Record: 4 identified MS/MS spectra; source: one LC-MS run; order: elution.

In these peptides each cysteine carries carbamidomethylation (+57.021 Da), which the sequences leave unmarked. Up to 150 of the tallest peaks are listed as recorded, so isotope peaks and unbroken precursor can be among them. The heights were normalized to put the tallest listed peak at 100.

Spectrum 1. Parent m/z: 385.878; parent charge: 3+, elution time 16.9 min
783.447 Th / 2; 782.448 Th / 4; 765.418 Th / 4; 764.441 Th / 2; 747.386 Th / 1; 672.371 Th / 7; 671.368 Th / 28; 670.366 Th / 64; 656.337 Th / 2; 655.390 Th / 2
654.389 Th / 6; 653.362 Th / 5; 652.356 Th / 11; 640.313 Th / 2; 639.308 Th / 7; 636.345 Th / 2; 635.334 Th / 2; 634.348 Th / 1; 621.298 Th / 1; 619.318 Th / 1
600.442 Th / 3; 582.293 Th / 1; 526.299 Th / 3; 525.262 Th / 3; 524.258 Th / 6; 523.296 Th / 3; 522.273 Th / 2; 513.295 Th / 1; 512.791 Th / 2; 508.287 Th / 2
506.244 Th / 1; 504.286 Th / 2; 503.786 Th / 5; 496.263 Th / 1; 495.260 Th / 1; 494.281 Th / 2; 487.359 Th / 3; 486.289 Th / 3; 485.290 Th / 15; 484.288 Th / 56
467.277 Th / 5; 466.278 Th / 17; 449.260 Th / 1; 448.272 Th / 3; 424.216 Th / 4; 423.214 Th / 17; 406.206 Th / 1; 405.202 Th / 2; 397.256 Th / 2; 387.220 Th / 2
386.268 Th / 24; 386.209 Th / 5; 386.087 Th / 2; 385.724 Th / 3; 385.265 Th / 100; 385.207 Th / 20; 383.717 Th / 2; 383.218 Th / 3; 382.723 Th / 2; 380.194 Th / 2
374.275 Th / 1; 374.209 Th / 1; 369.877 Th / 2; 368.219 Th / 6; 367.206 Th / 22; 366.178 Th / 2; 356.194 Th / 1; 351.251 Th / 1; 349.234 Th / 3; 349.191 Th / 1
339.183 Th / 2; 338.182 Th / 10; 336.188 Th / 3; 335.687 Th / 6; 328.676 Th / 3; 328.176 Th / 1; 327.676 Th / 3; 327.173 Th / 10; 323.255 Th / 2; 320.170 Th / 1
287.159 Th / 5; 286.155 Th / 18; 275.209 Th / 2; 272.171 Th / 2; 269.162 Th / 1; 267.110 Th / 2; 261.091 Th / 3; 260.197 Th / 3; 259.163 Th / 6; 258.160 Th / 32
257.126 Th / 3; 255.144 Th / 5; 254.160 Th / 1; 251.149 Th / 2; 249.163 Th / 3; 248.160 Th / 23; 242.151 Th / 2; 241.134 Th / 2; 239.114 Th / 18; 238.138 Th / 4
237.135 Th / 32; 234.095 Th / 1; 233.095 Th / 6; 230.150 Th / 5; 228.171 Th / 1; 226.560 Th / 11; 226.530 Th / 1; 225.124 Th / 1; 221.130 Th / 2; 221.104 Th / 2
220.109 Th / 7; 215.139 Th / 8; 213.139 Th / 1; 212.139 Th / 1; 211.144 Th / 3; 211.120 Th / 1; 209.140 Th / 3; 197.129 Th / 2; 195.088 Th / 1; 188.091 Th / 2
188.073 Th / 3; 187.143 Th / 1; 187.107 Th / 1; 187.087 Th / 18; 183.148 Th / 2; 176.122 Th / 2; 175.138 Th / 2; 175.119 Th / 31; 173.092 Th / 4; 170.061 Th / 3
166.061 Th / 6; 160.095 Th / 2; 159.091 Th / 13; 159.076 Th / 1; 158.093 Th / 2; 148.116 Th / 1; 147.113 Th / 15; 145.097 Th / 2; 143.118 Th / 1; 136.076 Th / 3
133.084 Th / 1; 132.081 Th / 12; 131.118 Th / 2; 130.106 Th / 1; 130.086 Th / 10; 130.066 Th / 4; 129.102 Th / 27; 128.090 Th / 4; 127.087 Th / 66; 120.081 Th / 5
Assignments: 129.10 [y1-18] | 130.09 [y1-17] | 130.11 [y1-18 isotope] | 147.11 [y1] | 148.12 [y1 isotope] | 233.10 [a2] | 260.20 [y2] | 261.09 [b2] | 382.72 [y6-18^2+] | 383.22 [y6-17^2+] | 383.72 [y6-17^2+ isotope] | 397.26 [y3] | 448.27 [y7^2+] | 503.79 [y8-18^2+] | 504.29 [y8-18^2+ isotope] | 508.29 [y4-18] | 512.79 [y8^2+] | 513.30 [y8^2+ isotope] | 526.30 [y4] | 654.39 [y5] | 655.39 [y5 isotope] | 764.44 [y6-18] | 765.42 [y6-17] | 782.45 [y6] | 783.45 [y6 isotope]
ID: MEIQKEHLK, 0.90
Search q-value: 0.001
Stretches of unproven order: none

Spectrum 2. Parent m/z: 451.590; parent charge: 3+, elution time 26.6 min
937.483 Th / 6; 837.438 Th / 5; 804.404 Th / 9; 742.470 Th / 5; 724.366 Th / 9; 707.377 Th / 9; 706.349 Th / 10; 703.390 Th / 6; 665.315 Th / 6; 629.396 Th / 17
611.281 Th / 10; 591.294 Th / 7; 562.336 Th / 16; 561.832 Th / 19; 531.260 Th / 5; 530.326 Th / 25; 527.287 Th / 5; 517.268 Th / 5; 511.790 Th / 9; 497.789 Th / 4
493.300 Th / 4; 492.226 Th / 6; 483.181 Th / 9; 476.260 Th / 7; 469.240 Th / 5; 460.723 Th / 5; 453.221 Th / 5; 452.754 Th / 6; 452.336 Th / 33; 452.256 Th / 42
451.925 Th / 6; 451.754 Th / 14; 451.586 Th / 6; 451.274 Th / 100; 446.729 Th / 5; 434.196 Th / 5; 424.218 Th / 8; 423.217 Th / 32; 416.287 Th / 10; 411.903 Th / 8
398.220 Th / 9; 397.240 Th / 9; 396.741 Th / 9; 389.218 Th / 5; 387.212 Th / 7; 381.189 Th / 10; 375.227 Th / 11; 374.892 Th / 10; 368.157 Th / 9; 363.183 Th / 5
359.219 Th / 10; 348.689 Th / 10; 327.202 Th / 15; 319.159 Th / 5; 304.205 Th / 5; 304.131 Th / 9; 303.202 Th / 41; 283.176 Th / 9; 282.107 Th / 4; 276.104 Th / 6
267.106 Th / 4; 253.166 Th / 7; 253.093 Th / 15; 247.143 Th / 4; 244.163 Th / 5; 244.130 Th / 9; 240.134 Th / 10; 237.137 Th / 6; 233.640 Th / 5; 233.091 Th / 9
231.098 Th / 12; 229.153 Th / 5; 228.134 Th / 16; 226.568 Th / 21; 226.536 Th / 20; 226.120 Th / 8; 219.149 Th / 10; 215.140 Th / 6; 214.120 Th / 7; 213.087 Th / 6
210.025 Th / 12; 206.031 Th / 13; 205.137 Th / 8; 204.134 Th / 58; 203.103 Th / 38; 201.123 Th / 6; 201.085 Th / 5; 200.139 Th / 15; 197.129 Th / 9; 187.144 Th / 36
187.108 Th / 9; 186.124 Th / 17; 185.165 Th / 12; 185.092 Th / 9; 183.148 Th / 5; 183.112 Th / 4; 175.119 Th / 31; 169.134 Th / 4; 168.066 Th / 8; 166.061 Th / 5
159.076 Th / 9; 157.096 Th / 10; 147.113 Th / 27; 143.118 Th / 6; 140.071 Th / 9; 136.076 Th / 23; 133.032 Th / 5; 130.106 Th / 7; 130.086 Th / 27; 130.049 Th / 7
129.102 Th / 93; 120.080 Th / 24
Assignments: 129.10 [y1-18] | 130.09 [y1-17] | 130.11 [y1-18 isotope] | 147.11 [y1] | 186.12 [y2-18] | 187.11 [y2-17] | 203.10 [a2] | 204.13 [y2] | 205.14 [y2 isotope] | 213.09 [b2-18] | 231.10 [b2] | 233.09 [b4-18^2+] | 303.20 [y3] | 304.21 [y3 isotope] | 327.20 [int. LVN] | 368.16 [b3] | 374.89 [y10^3+] | 375.23 [y10^3+ isotope] | 381.19 [int. HDK] | 416.29 [y4] | 451.59 [precursor^3+] | 451.93 [precursor^3+ isotope] | 460.72 [b8-17^2+] | 469.24 [b8^2+] | 483.18 [b4] | 493.30 [y9^2+] | 517.27 [b9-17^2+] | 530.33 [y5] | 561.83 [y10^2+] | 562.34 [y10^2+ isotope] | 611.28 [b5] | 629.40 [y6] | 706.35 [b6-18] | 724.37 [b6] | 742.47 [y7] | 937.48 [b8]
ID: TEHDKLVNIVGK, 0.99
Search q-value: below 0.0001
Stretches of unproven order: T1-E2

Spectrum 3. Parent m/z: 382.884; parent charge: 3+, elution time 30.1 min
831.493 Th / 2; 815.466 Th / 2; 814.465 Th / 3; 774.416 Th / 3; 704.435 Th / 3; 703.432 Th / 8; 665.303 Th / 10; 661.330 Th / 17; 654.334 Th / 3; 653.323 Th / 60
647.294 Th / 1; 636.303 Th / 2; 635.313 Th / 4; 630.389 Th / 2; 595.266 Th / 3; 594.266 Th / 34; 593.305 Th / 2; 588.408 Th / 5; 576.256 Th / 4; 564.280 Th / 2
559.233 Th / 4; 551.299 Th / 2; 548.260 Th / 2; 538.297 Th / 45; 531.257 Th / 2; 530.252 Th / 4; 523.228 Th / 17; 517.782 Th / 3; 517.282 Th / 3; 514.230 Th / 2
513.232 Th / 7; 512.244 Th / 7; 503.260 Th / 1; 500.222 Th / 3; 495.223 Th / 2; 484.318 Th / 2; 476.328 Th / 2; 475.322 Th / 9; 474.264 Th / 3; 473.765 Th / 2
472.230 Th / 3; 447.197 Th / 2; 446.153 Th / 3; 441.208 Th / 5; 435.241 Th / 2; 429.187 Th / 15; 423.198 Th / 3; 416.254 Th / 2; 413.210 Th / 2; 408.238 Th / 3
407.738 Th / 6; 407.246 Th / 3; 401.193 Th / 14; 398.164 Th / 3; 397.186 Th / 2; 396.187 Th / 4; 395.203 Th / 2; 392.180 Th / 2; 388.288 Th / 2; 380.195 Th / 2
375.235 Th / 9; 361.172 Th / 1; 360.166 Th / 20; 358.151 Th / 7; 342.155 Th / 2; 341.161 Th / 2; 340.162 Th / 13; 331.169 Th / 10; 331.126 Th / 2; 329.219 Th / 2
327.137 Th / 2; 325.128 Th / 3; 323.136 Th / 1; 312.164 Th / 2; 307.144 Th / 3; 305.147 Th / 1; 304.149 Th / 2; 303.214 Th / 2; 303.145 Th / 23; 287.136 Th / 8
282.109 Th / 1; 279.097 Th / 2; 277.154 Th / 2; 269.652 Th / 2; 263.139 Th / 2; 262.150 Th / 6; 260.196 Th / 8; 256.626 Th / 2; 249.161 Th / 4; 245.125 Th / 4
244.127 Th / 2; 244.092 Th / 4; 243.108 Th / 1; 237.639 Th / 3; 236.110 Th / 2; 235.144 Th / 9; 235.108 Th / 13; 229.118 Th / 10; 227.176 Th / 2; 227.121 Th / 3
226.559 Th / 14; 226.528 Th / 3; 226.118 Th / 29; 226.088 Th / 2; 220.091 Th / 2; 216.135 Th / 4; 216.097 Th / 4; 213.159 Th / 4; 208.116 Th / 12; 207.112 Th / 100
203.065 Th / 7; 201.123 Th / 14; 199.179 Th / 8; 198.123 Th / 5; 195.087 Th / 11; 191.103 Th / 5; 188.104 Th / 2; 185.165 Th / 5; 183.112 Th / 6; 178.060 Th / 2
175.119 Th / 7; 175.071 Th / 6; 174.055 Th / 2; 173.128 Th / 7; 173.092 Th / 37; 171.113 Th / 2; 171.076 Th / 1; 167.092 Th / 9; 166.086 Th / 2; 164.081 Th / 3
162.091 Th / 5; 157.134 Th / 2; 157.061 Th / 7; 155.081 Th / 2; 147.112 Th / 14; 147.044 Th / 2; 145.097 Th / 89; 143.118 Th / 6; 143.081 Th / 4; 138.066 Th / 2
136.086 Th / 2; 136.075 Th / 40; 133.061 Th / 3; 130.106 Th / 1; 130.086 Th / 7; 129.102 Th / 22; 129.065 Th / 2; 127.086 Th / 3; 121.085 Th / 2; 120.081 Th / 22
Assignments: 129.10 [y1-18] | 130.09 [y1-17] | 130.11 [y1-18 isotope] | 147.11 [y1] | 173.13 [a2] | 183.11 [b2-18] | 201.12 [b2] | 260.20 [y2] | 388.29 [y3] | 407.25 [y7-18^2+] | 407.74 [y7-17^2+] | 408.24 [y7-17^2+ isotope] | 416.25 [y7^2+] | 473.77 [y8^2+] | 474.26 [y8^2+ isotope] | 475.32 [y4] | 476.33 [y4 isotope] | 517.28 [y9^2+] | 517.78 [y9^2+ isotope] | 559.23 [b5] | 588.41 [y5] | 703.43 [y6] | 704.44 [y6 isotope] | 814.47 [y7-17] | 815.47 [y7-17 isotope] | 831.49 [y7]
ID: ISDQDLSKIK, 0.90
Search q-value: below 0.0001
Stretches of unproven order: none

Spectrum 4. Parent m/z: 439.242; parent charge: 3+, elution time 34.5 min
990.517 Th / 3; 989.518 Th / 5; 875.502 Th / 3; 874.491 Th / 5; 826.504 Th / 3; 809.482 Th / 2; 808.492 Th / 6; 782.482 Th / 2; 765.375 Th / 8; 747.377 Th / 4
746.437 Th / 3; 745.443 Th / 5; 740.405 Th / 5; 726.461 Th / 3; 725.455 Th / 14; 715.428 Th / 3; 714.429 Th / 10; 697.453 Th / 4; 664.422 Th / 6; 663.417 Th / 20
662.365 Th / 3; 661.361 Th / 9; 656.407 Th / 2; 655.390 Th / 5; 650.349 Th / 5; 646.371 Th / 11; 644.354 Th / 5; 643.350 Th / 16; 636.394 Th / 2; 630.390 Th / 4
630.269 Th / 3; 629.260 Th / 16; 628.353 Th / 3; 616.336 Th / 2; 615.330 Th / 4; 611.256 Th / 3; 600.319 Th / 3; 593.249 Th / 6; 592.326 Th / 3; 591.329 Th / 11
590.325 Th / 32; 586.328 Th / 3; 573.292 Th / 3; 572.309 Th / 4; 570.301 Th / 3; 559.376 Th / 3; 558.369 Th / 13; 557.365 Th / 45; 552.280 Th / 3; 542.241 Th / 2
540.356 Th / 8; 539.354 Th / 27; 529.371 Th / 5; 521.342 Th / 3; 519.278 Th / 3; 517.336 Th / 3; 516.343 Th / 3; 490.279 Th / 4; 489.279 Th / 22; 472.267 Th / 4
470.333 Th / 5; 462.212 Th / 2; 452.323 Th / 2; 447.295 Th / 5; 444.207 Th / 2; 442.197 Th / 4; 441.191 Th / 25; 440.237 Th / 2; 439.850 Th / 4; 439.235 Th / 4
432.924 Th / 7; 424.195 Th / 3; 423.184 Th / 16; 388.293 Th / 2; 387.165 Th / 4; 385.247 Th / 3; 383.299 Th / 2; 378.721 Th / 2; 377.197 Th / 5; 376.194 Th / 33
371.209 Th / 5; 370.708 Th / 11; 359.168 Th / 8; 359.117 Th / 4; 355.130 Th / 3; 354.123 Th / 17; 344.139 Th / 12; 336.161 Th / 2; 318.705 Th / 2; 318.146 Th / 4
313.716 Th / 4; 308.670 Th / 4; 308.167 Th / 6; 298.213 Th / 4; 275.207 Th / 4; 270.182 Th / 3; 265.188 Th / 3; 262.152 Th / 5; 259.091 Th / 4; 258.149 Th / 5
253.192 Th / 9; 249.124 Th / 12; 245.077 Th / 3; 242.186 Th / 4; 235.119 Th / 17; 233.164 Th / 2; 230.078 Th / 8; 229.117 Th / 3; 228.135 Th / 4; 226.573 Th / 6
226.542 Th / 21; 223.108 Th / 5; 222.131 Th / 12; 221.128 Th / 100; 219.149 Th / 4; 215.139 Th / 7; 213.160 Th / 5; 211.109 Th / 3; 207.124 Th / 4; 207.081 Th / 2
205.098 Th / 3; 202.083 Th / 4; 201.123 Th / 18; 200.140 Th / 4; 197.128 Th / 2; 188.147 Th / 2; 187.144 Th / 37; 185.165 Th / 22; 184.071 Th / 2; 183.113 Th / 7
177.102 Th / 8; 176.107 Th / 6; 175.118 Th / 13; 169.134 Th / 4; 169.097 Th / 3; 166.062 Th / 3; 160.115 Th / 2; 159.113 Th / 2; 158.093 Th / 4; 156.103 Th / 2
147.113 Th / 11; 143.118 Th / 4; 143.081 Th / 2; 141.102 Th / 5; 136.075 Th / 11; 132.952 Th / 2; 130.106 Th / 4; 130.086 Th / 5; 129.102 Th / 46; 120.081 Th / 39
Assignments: 129.10 [y1-18] | 130.09 [y1-17] | 130.11 [y1-18 isotope] | 147.11 [y1] | 185.17 [a2] | 213.16 [b2] | 275.21 [y2] | 388.29 [y3] | 517.34 [y4] | 552.28 [y9^2+] | 600.32 [y10-17^2+] | 646.37 [y5] | 745.44 [y6] | 874.49 [y7] | 875.50 [y7 isotope] | 989.52 [y8] | 990.52 [y8 isotope]
ID: VLNDEVEELKK, 0.90
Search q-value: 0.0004
Stretches of unproven order: V1-L2

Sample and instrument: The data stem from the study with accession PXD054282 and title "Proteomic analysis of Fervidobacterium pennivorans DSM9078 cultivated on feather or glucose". The specimen is from Fervidobacterium pennivorans DSM 9078. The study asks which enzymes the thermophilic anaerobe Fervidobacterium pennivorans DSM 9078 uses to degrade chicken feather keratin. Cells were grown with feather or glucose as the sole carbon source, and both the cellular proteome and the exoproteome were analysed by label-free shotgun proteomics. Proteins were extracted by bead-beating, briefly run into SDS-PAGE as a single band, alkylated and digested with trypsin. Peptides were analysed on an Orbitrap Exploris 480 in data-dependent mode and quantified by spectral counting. Enzyme: trypsin. Recorded on Orbitrap Exploris 480.